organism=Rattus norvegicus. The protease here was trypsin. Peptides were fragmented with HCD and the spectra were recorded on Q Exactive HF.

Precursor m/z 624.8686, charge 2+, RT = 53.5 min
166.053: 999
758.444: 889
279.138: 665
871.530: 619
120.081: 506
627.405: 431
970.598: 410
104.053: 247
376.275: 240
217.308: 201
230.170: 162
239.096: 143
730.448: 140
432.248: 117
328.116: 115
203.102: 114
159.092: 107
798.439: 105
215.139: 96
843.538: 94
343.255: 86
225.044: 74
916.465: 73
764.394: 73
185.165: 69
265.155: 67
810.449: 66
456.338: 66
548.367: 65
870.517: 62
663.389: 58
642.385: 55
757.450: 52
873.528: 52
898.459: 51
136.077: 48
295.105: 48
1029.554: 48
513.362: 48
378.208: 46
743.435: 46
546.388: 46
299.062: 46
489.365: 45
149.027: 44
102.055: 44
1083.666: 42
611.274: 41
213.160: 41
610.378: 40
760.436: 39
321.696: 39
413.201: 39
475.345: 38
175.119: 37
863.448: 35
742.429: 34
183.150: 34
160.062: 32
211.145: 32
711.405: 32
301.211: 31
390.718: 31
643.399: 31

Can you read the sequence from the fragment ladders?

A precursor at m/z 624.8686 with charge 2+ means a neutral mass of 1247.723 Da.

Reading from the C-terminal end, the y series starts at water plus a proton (19.018):
y1 166.053: +147.035 = M(+15.99)
y2 279.138: +113.085 = L/I
y3 378.208: +99.070 = V
MH+ exceeds the last y ion by 870.52, corresponding to a stretch of undetermined residues

Starting from a proton (1.007), the b series reads from the N-terminus:
b1 343.255: +342.248 = L/I with the terminal +229.16
b2 456.338: +113.083 = L/I
b3 513.362: +57.024 = G
b4 627.405: +114.043 = N
b5 758.444: +131.039 = M
b6 871.530: +113.086 = L/I
b7 970.598: +99.068 = V
Step from the final b ion to the whole peptide (MH+ - H2O): 260.12 = a gap, perhaps L/I + M(+15.99), or P + Y

The match is (+229.16)-LLGNMIVIM(+15.99) (calculated mass 1247.718 Da). The ladders do not distinguish L from I.

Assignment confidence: 99%
Annotation: y1-CH4SO 102.055, imm. M 104.053, y1 166.053, internal-IV-CO 185.165, internal-IV 213.160, y2-CH4SO 215.139, whole tag 230.170, y2 279.138, b1 343.255, y3 378.208, b2 456.338, b3 513.362, b4-NH3 610.378, b4 627.405, a5 730.448, b5 758.444, a6 843.538, b6 871.530, b7 970.598